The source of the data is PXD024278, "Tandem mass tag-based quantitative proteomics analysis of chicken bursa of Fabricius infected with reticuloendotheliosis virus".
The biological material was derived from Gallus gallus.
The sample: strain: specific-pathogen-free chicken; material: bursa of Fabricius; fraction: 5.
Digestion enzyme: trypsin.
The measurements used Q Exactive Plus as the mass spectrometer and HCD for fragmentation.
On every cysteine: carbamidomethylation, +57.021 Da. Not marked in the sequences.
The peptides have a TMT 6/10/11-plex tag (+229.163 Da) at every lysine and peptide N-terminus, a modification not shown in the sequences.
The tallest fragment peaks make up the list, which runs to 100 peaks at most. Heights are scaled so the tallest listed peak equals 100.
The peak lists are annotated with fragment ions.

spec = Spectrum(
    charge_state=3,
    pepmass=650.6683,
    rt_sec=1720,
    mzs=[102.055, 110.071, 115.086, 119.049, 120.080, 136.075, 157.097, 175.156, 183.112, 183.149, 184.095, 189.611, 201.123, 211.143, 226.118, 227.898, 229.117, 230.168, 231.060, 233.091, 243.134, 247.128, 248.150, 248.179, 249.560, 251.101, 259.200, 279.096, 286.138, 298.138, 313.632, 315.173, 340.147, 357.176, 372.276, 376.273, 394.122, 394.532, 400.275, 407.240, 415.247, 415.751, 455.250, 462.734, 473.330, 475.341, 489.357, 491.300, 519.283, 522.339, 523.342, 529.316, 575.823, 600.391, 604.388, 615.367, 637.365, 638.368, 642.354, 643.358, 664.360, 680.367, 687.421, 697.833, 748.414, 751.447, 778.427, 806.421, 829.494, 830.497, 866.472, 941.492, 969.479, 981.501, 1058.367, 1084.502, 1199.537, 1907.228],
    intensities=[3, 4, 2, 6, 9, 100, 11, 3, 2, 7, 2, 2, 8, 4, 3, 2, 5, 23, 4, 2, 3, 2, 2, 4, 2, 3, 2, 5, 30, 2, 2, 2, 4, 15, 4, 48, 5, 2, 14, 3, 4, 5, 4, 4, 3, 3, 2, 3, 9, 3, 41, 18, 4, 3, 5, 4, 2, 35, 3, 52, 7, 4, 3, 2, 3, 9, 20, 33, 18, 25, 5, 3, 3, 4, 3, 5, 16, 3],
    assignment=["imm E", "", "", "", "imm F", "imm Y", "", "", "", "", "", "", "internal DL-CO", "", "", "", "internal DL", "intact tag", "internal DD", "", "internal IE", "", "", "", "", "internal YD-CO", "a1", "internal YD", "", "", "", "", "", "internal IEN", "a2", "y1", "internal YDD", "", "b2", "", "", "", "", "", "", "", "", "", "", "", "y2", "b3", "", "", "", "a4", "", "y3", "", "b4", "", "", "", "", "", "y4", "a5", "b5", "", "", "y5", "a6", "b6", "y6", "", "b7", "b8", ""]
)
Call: GIENYYDDLDFK 99%
PTMs: only the fixed ones
Chemical formula: C84[13C]8H134N16[15N]2O28
Error: +0.3 ppm
Matched intensity: 68%
Order taken from the database: G1-I2